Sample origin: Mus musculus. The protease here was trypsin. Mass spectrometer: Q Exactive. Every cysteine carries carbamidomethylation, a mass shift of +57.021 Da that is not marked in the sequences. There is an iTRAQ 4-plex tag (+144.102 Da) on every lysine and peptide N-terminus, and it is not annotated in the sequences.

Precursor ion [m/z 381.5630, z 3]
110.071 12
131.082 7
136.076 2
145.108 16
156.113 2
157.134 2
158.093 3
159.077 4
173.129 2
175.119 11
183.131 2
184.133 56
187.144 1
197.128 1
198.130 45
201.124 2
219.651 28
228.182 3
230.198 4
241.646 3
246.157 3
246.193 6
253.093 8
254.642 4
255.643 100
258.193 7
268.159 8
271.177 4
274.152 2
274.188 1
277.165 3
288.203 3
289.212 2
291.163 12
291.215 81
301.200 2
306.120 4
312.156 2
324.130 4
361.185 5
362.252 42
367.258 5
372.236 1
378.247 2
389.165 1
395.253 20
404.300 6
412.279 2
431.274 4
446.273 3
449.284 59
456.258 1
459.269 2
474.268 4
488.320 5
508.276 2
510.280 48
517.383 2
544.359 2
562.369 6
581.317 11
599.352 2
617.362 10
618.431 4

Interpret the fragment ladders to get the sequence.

Precursor m/z 381.5630, charge 3+, neutral mass 1141.667 Da.

We read the y series from the C-terminus, starting from water plus a proton (19.018):
y1 291.215: +272.197 = K(+144.10)
y2 362.252: +71.037 = A
y3 449.284: +87.032 = S
y4 562.369: +113.085 = L/I
Between the last y ion and the whole peptide (MH+): 580.31 = unidentified residues

b-ion ladder, read starting at the N-terminus, from a single proton (1.007):
b1 258.193: +257.186 = L/I with the terminal +144.10
b2 395.253: +137.060 = H
b3 510.280: +115.027 = D
b4 581.317: +71.037 = A

The peptide assignment is LHDALSAK, for which the calculated mass is 1141.670 Da. The steps do not tell L from I, so the letters chosen there are not shown by the ladders.

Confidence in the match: almost certain, 99%
Explained peaks: 110.071 -> immonium H, 131.082 -> internal-SA-CO, 145.108 -> whole tag, 159.077 -> internal-SA, 173.129 -> internal-LS-CO, 198.130 -> b2 2+, 201.124 -> internal-LS, 230.198 -> a1, 253.093 -> internal-HD, 255.643 -> b3 2+, 258.193 -> b1, 274.188 -> y1-NH3, 291.163 -> b4 2+, 291.215 -> y1, 324.130 -> internal-HDA, 362.252 -> y2, 367.258 -> a2, 395.253 -> b2, 431.274 -> y3-H2O, 449.284 -> y3, 510.280 -> b3, 544.359 -> y4-H2O, 562.369 -> y4, 581.317 -> b4